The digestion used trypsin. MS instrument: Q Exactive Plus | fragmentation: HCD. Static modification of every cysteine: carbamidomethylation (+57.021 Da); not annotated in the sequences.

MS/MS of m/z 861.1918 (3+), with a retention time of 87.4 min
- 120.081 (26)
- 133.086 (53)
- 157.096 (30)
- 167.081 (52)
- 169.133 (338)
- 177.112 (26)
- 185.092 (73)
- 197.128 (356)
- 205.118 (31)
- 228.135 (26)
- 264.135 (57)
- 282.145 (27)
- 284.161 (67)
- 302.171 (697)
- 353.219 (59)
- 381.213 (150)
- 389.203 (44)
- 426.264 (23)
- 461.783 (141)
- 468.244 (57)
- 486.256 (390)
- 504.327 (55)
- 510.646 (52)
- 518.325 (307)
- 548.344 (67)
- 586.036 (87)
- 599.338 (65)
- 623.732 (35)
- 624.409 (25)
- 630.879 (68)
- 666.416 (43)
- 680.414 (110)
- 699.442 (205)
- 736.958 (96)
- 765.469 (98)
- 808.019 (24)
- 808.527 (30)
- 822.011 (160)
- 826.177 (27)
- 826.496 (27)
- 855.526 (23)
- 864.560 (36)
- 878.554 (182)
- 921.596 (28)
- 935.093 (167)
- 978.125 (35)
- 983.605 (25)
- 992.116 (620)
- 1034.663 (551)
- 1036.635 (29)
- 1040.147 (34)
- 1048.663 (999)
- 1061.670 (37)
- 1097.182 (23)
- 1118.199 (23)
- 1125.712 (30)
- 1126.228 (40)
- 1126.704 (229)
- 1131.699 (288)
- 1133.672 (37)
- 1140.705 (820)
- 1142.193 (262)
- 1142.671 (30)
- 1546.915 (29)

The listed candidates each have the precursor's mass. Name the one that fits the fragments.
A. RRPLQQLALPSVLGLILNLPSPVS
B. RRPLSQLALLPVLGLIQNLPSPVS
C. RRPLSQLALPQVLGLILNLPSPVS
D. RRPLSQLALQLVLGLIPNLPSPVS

Answer: C (RRPLSQLALPQVLGLILNLPSPVS). Number of matched b and y ions: 16 for A, 14 for B, 20 for C and 14 for D.

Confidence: confident
What each peak is: 157.096 is int. PS-28 | 167.081 is int. PS-18 | 169.133 is int. PV-28 | 185.092 is int. PS | 197.128 is int. PV | 205.118 is y_2 | 228.135 is int. QV | 264.135 is int. PSP-18 | 282.145 is int. PSP | 284.161 is y_3-18 | 302.171 is y_3 | 381.213 is int. PSPV | 389.203 is y_4 | 426.264 is b_7^2+ | 461.783 is b_8^2+ | 468.244 is y_5-18 | 486.256 is y_5 | 518.325 is b_9^2+ | 599.338 is y_6 | 630.879 is b_11^2+ | 680.414 is b_12^2+ | 736.958 is b_13^2+ | 765.469 is b_14^2+ | 822.011 is b_15^2+ | 878.554 is b_16^2+ | 935.093 is b_17^2+ | 983.605 is b_18-17^2+ | 992.116 is b_18^2+ | 1040.147 is b_19-17^2+ | 1048.663 is b_19^2+ | 1097.182 is b_20^2+ | 1131.699 is b_21-18^2+ | 1140.705 is b_21^2+ | 1546.915 is y_15